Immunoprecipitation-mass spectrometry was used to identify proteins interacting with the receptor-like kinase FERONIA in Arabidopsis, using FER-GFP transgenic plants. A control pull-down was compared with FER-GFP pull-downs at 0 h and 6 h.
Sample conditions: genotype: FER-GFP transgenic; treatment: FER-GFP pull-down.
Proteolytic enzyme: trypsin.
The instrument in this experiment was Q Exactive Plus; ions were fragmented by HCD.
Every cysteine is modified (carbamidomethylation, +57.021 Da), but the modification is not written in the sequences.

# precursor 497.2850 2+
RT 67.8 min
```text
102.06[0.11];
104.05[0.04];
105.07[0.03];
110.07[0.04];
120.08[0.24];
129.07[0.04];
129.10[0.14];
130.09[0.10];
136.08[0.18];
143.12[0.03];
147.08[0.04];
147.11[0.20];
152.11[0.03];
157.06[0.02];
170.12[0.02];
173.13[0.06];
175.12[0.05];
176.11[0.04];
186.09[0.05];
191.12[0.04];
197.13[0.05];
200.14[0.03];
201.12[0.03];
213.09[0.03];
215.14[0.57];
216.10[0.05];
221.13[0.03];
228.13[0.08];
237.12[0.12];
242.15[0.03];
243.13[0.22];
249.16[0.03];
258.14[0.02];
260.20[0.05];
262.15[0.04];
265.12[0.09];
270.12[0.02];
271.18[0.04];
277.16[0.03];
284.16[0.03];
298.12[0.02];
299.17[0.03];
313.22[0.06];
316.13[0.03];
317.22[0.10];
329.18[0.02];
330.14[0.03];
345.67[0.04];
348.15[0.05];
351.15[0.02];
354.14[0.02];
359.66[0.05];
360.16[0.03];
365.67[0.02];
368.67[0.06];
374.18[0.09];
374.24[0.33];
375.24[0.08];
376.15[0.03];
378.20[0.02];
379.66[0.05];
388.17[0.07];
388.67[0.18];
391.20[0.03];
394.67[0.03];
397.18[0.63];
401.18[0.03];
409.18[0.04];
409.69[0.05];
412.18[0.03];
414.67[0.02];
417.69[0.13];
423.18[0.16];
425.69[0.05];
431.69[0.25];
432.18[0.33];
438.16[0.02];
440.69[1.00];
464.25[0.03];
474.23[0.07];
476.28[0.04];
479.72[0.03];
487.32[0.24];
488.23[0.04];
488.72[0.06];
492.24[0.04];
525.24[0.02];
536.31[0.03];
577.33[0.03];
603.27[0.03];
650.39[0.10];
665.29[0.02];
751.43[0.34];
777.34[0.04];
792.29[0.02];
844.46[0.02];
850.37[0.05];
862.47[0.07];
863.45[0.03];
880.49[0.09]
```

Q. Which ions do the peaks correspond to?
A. a2 at 215.14; y7 at 751.43; y4 at 374.24; y5 at 487.32; b2 at 243.13; y1 at 147.11; Imm-Y at 136.08; y1-18 at 129.10; y3 at 317.22; y6 at 650.39; y1-17 at 130.09; internal-LGG at 228.13; y8-18 at 862.47; y2 at 260.20; internal-YLGG at 391.20; y8-17 at 863.45; internal-TYL at 378.20

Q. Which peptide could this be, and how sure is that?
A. LETYLGGIK, high, 99%

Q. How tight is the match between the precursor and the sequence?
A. Since the calculated m/z is 497.2844, the error works out to +1.2 ppm.